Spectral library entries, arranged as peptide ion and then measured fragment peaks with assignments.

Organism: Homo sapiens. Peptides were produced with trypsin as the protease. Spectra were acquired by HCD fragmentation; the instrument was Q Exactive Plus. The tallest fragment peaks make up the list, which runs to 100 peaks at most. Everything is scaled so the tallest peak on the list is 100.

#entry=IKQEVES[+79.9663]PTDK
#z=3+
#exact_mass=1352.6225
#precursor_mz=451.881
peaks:
129.102/100 <y(1)-H2O>
130.086/23 <y(1)-NH3>
136.061/7
141.101/6
147.112/28 <y(1)>
157.097/22
167.081/7
169.097/6
169.133/7
175.119/10
181.097/4
183.113/4
185.092/22
195.113/5
197.128/5
199.106/4
201.123/4
212.103/4
213.122/4
222.123/5
225.097/42
226.118/11
226.155/4
230.623/6 <y(4)²⁺>
238.118/4
240.133/4
242.185/5 <b(2)>
244.164/18
250.117/22
256.128/12
258.109/7
261.157/27
262.137/21 <y(2)>
263.172/5
265.134/13 <y(5)-H3PO4²⁺>
268.129/6
272.172/4
276.678/6
277.171/4
285.684/22
295.666/4
313.187/4
314.134/4
320.649/13
332.191/4
336.633/21
338.181/16
339.163/4
340.149/4
341.217/23
344.194/12
345.143/5
351.164/4
354.185/12
357.176/4
363.188/7 <y(3)>
366.105/21
367.201/4
370.245/6 <b(3)>
373.215/4
386.203/6
396.185/6
402.186/93
402.228/4
402.683/28
402.734/5
403.226/5
408.210/7
414.197/16
438.270/92
460.240/26 <y(4)>
467.261/17
470.274/4
478.221/4
481.279/4 <b(4)-H2O>
489.729/4
494.188/4
498.734/16
499.289/11 <b(4)>
521.309/11
529.264/15 <y(5)-H3PO4>
534.251/21
557.259/4
562.782/15
565.239/5
567.324/18
571.787/22 <y(10)-H3PO4²⁺>
580.345/12 <b(5)-H2O>
614.311/4
640.291/47
647.334/13
658.299/26 <y(6)-H3PO4>
678.330/4
705.383/4
706.316/28
718.369/24
757.367/6 <y(7)-H3PO4>
803.364/25
886.402/6 <y(8)-H3PO4>
997.445/5
END
Confidence in the match: 0.99